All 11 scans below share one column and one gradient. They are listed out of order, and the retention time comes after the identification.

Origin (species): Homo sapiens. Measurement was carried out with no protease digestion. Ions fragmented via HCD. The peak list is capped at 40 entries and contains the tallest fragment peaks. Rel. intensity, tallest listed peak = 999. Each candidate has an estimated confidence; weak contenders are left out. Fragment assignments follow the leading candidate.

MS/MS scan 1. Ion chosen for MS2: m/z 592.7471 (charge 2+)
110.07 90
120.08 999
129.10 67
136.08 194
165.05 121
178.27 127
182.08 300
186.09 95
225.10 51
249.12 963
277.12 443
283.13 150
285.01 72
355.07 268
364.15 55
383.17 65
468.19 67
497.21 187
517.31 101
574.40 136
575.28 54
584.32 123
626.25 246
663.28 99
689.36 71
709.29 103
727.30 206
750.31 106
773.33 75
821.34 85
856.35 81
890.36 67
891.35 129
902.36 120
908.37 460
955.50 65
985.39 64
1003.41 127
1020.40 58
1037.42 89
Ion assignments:
immonium F: 120.08
a2: 249.12
y8: 908.37
b2: 277.12
y1: 182.08
immonium Y: 136.08
y2: 283.13
y8-NH3: 891.35
b9: 1003.41
b8: 902.36
y6: 750.31
y5: 663.28
immonium H: 110.07
y9: 1037.42
y7: 821.34
b7: 773.33
y8-H2O: 890.36
SHNE internal: 468.19
SASH internal: 383.17
b9-H2O: 985.39
y9-NH3: 1020.40
b3: 364.15
SH internal: 225.10
Proposed peptide: FESASHNETY - near certain
Recorded at 34.7 min

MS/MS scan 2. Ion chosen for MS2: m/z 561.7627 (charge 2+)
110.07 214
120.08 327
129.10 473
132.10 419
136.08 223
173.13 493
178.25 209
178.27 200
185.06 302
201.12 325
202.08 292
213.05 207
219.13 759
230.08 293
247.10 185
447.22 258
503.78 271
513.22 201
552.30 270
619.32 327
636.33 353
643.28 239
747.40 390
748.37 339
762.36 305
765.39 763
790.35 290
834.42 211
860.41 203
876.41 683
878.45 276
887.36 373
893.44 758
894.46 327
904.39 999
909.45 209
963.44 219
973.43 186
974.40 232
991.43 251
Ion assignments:
b7: 904.39
y6: 765.39
y2: 219.13
y7: 893.44
y7-NH3: 876.41
y1: 132.10
b7-NH3: 887.36
y6-NH3: 748.37
immonium F: 120.08
y5-NH3: 619.32
y2-H2O: 201.12
b2: 230.08
a2: 202.08
b6: 790.35
y7²⁺: 447.22
b8: 991.43
b5: 643.28
b8-NH3: 974.40
b2-NH3: 213.05
b8-H2O: 973.43
Proposed peptide: DNQERFNSL - near certain
Recorded at 52.6 min

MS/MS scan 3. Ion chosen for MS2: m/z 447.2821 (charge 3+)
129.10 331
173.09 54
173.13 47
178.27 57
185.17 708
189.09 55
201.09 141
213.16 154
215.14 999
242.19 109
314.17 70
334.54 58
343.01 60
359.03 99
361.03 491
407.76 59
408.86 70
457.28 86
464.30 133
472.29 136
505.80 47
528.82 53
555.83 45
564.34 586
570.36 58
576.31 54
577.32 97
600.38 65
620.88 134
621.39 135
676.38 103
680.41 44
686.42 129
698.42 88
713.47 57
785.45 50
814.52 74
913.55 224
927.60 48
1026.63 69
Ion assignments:
y2: 215.14
a2: 185.17
y10²⁺: 564.34
b2: 213.16
AE internal: 201.09
KKQS internal: 472.29
y11²⁺ iso1: 621.39
y11²⁺: 620.88
y8²⁺: 464.30
y6: 686.42
LK internal: 242.19
y7: 814.52
IAE internal: 314.17
y7²⁺: 407.76
AE-CO internal: 173.09
y9²⁺: 528.82
y8: 927.60
y10-NH3²⁺: 555.83
Proposed peptide: VIAELKKQSKPV - near certain
Recorded at 31.7 min

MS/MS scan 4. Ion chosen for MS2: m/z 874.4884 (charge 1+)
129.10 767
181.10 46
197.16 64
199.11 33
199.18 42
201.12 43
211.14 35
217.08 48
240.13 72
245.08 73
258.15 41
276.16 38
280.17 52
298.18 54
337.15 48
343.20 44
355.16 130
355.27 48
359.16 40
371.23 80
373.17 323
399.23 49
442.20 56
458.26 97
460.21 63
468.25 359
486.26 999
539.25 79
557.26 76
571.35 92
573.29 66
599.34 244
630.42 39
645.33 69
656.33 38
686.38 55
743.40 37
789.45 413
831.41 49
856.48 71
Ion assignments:
b4: 486.26
b4-H2O: 468.25
b3: 373.17
b5: 599.34
a4: 458.26
a5: 571.35
y4-H2O: 371.23
b2: 245.08
p-H2O: 856.48
b6: 686.38
a2: 217.08
KII internal: 355.27
IS internal: 201.12
y3-H2O: 258.15
y6: 630.42
y3: 276.16
b7: 743.40
Proposed peptide: DEKIISGL - near certain
Recorded at 65.1 min

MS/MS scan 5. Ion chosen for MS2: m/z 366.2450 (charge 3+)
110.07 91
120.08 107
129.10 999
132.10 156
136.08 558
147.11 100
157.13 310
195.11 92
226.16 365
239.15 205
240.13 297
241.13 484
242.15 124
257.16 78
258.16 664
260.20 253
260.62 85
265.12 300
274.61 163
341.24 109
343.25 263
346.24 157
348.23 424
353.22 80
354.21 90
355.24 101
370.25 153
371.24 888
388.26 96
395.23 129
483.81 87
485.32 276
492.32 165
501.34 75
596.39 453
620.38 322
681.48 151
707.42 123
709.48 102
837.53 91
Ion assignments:
b3: 371.24
b2: 258.16
b2-NH3: 241.13
b5: 596.39
PK internal: 226.16
a3: 343.25
y2: 260.20
b6-H2O²⁺: 346.24
y1: 132.10
y3-H2O: 370.25
a6: 681.48
IQ internal: 242.15
b6: 709.48
b6²⁺: 355.24
y3: 388.26
b7: 837.53
b3-NH3: 354.21
QK internal: 257.16
y4: 501.34
Proposed peptide: TRIPKIQKL - near certain
Recorded at 44.0 min

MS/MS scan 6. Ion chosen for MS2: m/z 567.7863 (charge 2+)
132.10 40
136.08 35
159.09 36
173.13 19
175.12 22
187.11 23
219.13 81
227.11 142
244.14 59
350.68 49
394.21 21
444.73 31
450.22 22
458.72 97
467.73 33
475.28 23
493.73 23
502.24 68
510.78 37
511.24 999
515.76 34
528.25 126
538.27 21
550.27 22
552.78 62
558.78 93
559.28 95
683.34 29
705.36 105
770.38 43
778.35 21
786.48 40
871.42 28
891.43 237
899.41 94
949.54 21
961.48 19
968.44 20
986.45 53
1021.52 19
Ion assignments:
y8: 891.43
b2-NH3: 227.11
y7: 705.36
b8²⁺: 458.72
p-NH3²⁺: 559.28
b8-NH3: 899.41
p-H2O²⁺: 558.78
y2: 219.13
b9²⁺: 502.24
b2: 244.14
b9-NH3: 986.45
b6²⁺: 350.68
b7-NH3: 770.38
y1: 132.10
immonium W: 159.09
y9-NH3²⁺: 515.76
b6-NH3: 683.34
b8-NH3²⁺: 450.22
b7²⁺: 394.21
Proposed peptide: SRWGGRSESI - near certain
Recorded at 38.3 min

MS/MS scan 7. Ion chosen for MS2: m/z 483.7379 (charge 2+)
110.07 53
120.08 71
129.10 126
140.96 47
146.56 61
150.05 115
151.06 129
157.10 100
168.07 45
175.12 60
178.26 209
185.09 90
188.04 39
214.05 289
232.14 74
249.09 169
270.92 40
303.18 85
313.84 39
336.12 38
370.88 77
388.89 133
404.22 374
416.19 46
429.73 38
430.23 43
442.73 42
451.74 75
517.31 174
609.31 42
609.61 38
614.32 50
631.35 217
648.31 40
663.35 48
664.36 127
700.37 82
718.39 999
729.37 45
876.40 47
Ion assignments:
y7: 718.39
y4: 404.22
y6: 631.35
y5: 517.31
b2: 249.09
b2-CH4SO: 185.09
y3: 303.18
y7-H2O: 700.37
p-CH4SO²⁺: 451.74
y2: 232.14
y1: 175.12
y6-NH3: 614.32
b3: 336.12
Proposed peptide: TM[Oxidation]SNITAGR - near certain
Recorded at 19.6 min

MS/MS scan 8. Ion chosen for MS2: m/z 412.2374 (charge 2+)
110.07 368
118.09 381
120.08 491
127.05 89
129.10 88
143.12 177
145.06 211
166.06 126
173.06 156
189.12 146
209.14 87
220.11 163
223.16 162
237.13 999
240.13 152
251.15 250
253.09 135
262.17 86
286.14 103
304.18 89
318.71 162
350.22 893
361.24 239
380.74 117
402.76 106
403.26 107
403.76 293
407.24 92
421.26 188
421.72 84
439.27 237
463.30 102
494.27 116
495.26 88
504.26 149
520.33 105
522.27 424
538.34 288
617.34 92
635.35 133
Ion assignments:
IVH internal: 350.22
b5: 522.27
y1: 118.09
immonium H: 110.07
y5: 538.34
y4: 439.27
a2: 145.06
b2: 173.06
b5-H2O: 504.26
y2: 189.12
b6: 635.35
a5: 494.27
b3: 286.14
IVHI internal: 463.30
b6-H2O: 617.34
GIVH internal: 407.24
Proposed peptide: DGIVHIAV - near certain
Recorded at 69.9 min

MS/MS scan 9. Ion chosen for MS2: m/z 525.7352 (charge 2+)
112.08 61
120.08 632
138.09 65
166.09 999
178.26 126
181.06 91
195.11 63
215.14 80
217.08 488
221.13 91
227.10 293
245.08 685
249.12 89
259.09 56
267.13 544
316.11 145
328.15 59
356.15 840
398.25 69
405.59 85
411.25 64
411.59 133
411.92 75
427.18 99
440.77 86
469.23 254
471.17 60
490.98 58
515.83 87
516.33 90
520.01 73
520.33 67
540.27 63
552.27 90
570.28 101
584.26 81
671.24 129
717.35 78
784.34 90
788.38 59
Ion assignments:
y1: 166.09
PEE internal: 356.15
b2: 245.08
immonium F: 120.08
y2: 267.13
a2: 217.08
PE internal: 227.10
PEEL internal: 469.23
b3: 316.11
PEELT internal: 570.28
EAPE internal: 427.18
b7: 784.34
y2-H2O: 249.12
LT internal: 215.14
y6-H2O: 717.35
y7-H2O: 788.38
EE internal: 259.09
Proposed peptide: DEAPEELTF - near certain
Recorded at 80.7 min

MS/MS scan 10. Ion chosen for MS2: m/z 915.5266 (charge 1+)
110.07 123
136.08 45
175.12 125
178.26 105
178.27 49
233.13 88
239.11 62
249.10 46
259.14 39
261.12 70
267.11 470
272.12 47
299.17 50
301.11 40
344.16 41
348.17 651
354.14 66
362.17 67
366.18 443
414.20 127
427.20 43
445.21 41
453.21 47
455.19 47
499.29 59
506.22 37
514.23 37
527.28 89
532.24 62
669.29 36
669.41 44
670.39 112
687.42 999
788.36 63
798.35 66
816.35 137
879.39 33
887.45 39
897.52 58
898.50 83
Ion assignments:
y6: 687.42
b4: 414.20
y1: 175.12
y6-NH3: 670.39
b5: 527.28
p-NH3: 898.50
a5: 499.29
p-H2O: 897.52
QGL internal: 299.17
y6-H2O: 669.41
DQG internal: 301.11
Proposed peptide: IDQGLITR - near certain
Recorded at 59.5 min

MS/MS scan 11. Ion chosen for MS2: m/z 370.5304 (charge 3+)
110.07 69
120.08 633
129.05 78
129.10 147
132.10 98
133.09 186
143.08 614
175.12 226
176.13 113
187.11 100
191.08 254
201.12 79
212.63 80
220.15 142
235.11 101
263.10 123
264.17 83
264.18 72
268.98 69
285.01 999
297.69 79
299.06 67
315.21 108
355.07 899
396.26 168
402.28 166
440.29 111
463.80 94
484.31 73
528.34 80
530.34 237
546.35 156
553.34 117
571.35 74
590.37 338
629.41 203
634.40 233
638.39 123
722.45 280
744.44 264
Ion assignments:
immonium F: 120.08
y6: 744.44
a2: 191.08
y4: 530.34
y1: 175.12
y5: 629.41
y3: 402.28
y5²⁺: 315.21
Proposed peptide: SMFDVQVKR - near certain
Recorded at 54.2 min